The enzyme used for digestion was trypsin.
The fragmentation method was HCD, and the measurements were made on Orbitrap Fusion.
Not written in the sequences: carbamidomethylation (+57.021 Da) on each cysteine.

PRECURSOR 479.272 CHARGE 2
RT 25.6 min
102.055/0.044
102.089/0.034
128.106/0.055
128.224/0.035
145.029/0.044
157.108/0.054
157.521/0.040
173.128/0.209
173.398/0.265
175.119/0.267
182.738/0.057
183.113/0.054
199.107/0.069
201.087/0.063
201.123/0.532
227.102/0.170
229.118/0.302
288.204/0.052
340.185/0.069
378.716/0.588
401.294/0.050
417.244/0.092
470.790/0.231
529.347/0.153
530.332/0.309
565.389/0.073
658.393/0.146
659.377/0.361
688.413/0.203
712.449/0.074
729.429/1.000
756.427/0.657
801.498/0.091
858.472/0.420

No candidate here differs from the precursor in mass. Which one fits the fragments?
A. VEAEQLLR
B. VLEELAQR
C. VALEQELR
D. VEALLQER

VEAEQLLR, candidate A.

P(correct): 0.99
Assigned peaks:
* 102.055 = imm. E
* 157.108 = y1-H2O
* 175.119 = y1
* 201.087 = internal EA
* 201.123 = a2
* 229.118 = b2
* 288.204 = y2
* 401.294 = y3
* 529.347 = y4
* 658.393 = y5
* 729.429 = y6
* 858.472 = y7